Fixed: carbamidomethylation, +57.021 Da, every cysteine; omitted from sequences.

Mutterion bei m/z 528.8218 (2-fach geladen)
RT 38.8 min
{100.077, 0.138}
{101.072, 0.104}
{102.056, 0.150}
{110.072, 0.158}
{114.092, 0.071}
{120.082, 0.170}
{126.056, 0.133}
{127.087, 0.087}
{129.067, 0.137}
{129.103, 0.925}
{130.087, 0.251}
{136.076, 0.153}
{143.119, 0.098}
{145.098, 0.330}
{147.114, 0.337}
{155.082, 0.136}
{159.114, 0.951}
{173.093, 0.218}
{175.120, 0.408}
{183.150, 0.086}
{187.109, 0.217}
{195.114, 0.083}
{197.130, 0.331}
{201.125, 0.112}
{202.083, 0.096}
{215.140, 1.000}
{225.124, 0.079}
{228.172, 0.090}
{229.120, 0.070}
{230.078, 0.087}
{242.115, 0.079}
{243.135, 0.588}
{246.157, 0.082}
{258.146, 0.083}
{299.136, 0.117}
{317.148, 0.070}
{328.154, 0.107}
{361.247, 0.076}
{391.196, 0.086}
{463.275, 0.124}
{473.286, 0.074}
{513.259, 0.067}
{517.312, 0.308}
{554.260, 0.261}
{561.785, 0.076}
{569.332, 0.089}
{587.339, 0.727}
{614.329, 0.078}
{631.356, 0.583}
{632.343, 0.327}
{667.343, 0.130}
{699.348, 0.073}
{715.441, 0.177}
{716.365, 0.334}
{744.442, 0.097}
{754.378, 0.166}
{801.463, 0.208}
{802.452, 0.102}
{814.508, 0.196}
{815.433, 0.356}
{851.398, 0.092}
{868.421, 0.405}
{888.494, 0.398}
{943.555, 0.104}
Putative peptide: IEVKPETLK, 99%
Modifications: none
Calculated monoisotopic mass: 1055.6227 Da
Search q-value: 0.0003
Protein match: Lon protease homolog, mitochondrial (PIM1, Q5A6N1)
Organism: Candida albicans
Identified fragments: 215.140 -> a2; 129.103 -> y1-H2O; 587.339 -> y5; 243.135 -> b2; 147.114 -> y1; 130.087 -> y1-NH3; 814.508 -> y7; 715.441 -> y6; 102.056 -> imm. E; 463.275 -> y8-H2O^2; 328.154 -> PET internal; 943.555 -> y8; 569.332 -> y5-H2O; 225.124 -> b2-H2O; 361.247 -> y3

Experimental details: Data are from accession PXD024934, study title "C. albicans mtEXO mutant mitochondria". Species: Candida albicans. The study examines how loss of the main mitochondrial RNA-degrading complex (mtEXO) changes the mitochondrial proteome of Candida albicans. Proteins from mitochondria isolated from mutant and control strains were compared by LC-MS/MS. Conditions of this sample: material: isolated mitochondria; extract: FASP trypsin digest. Proteolysis: trypsin. Acquired on LTQ Orbitrap Elite with HCD.